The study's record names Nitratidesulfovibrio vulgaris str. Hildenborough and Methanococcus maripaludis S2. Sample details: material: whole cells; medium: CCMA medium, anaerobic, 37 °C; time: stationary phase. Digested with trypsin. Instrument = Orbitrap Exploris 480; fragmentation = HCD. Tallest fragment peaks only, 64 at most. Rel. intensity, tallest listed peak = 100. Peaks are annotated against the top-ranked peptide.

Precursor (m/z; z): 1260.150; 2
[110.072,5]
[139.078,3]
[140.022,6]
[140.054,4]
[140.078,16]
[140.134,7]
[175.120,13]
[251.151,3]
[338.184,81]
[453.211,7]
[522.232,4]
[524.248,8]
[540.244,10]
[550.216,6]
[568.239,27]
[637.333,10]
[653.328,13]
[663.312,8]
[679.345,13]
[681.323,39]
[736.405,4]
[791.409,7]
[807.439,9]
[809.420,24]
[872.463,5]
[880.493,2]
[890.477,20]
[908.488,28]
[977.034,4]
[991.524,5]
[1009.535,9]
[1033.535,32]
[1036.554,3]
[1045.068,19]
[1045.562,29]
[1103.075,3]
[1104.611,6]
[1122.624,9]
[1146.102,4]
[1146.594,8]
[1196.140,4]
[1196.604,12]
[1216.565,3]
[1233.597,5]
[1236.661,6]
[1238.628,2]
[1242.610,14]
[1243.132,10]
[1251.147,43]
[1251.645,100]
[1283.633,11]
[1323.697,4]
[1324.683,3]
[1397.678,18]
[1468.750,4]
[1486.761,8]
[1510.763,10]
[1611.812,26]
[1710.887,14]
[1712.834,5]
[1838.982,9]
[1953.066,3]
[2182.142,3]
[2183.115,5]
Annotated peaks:
- 110.072: H immonium
- 175.120: y1
- 251.151: int HL
- 338.184: y2
- 453.211: y3
- 524.248: y4
- 540.244: a5
- 568.239: b5
- 637.333: y5
- 653.328: a6
- 663.312: b6-H2O
- 681.323: b6
- 736.405: y6
- 791.409: b7-H2O
- 807.439: y7
- 809.420: b7
- 880.493: a8
- 890.477: b8-H2O
- 908.488: b8
- 991.524: b9-H2O
- 1009.535: b9
- 1033.535: y9
- 1036.554: y18-NH3^2
- 1045.068: y18^2
- 1045.562: y18^2 isotope
- 1104.611: b10-H2O
- 1122.624: b10
- 1146.102: y20^2
- 1146.594: y20^2 isotope
- 1196.604: y10
- 1236.661: b11
- 1251.147: p-H2O^2
- 1251.645: p-NH3^2
- 1283.633: y11
- 1323.697: b12
- 1397.678: y12
- 1468.750: b13-H2O
- 1486.761: b13
- 1510.763: y13
- 1611.812: y14
- 1710.887: y15
- 1838.982: y16
Candidate: EVSDHLKVTLNSYPEAVIADYR
Confidence: 99%
Modifications: none
Chemical formula: C112H175N29O37
Calculated mass: 2518.2704 Da
Backbone bonds with an ion: 18 of 21
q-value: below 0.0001
Species: Nitratidesulfovibrio vulgaris